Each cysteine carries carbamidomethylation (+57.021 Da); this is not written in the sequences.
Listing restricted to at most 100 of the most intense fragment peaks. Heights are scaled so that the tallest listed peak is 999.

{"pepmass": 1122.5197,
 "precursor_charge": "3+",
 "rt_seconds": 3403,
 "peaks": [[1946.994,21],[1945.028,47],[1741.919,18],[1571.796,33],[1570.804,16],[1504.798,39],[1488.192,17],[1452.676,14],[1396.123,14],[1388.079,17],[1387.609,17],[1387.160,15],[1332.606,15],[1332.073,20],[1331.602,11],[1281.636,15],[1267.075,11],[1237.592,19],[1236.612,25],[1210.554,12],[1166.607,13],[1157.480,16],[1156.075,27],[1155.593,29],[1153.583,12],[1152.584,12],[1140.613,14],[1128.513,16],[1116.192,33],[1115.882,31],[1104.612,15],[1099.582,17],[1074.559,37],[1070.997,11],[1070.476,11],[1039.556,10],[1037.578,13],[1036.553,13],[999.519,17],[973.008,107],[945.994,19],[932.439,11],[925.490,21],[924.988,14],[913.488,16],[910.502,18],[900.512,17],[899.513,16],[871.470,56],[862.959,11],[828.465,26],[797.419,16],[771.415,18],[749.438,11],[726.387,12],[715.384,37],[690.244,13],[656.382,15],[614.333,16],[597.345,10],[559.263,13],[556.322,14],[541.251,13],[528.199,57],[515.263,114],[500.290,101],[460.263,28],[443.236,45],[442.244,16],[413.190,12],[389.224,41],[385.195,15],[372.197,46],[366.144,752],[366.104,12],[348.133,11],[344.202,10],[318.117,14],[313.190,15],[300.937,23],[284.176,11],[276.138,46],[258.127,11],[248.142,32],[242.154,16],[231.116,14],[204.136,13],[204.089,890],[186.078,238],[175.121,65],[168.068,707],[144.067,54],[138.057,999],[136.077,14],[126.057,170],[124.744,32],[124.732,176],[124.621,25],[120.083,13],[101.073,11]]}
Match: GLGFNLTELAEAEIHK carrying about 1623 Da of N-glycan of unsettled composition, taking the precursor as the M+1 isotope peak
ID confidence: highly likely
Also possible: none close
Observed mass: 3364.537 Da
Labelled peaks: HexNAc fragment 138.057, HexNAc 204.089, HexHexNAc 366.144, HexNAc-2H2O 168.068, HexNAc-H2O 186.078, Y1^2+ 973.008, Hex2HexNAc 528.199, Y0^2+ 871.470, HexNAc fragment 144.067, Y1 1945.028, Y2^2+ 1074.559, Y4^2+ 1236.612, y8 910.502, Y0 1741.919, b10-17 999.519, y7 797.419, immonium F 120.083, y6 726.387, y2 284.176, y5 597.345, y9 1039.556

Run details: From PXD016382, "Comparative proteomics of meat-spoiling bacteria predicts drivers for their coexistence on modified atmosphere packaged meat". Conditions of this sample: material: bacterial cells; medium: meat simulation medium; time: exponential growth phase. Peptides were produced with trypsin as the protease. Which instrument and fragmentation? Q Exactive HF-X and HCD.